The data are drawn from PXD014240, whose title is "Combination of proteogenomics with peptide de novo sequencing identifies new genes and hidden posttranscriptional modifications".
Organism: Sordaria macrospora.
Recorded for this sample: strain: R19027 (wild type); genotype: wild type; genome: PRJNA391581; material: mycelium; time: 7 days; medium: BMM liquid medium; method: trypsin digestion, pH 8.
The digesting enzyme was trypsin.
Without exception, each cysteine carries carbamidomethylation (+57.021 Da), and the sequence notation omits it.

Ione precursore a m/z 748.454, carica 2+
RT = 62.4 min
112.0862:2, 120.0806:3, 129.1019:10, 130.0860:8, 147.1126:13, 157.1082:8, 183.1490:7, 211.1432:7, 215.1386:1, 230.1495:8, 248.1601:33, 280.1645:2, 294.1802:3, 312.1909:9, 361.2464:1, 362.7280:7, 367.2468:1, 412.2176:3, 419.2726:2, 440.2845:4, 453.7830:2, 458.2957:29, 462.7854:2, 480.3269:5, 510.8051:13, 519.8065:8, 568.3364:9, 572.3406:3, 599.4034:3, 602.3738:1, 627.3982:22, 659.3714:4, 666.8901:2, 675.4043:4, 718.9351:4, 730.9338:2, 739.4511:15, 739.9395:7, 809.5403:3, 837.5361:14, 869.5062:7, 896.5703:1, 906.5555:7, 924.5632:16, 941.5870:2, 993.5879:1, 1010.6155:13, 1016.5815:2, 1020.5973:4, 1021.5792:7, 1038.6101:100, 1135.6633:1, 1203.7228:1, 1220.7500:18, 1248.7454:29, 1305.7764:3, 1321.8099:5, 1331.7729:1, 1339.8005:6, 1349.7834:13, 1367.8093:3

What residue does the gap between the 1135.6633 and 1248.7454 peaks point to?
Difference 113.0821, in line with leucine or isoleucine (L/I) (residue mass 113.0841).

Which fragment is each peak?
147.11	y(1) +K
248.16	y(2) +T
361.25	y(3) +L
458.30	y(4) +P
572.34	y(5) +N
659.37	y(6) +S
869.51	y(8) +PL
1016.58	y(9) +F
1339.80	y(12) +PIL
367.25	b(3) +RPI
480.33	b(4) +L
627.40	b(5) +F
362.73	b(6) 2+ +P
837.54	b(7) +L
419.27	b(7) 2+
924.56	b(8) +S
462.79	b(8) 2+
1038.61	b(9) +N
519.81	b(9) 2+
1135.66	b(10) +P
568.34	b(10) 2+
1248.75	b(11) +L
1349.78	b(12) +T
675.40	b(12) 2+
129.10	y(1)-H2O
130.09	y(1)-NH3
230.15	y(2)-H2O
440.28	y(4)-H2O
1321.81	y(12)-H2O
906.56	b(8)-H2O
453.78	b(8)-H2O 2+
1020.60	b(9)-H2O
1021.58	b(9)-NH3
510.81	b(9)-H2O 2+
1331.77	b(12)-H2O
666.89	b(12)-NH3 2+
599.40	a(5)
809.54	a(7)
896.57	a(8)
1010.62	a(9)
1220.75	a(11)
739.45	parent-H2O 2+
739.94	parent-NH3 2+
183.15	int. PI-CO
211.14	int. PI
215.14	int. LT
294.18	int. PLT-H2O
312.19	int. PLT
412.22	int. PLSN
112.09	imm R-NH3
120.08	imm F

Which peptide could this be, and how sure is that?
RPILFPLSNPLTK, probability 99%

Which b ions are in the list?
b3, b4, b5, b6, b7, b8, b9, b10, b11 and b12.

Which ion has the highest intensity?
It is b(9) at m/z 1038.6101: the first 9 residues (RPILFPLSN), charge 1+.

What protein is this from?
Malic enzyme (SMACR_02528, A0A8S8ZTS4), residues 702 to 714.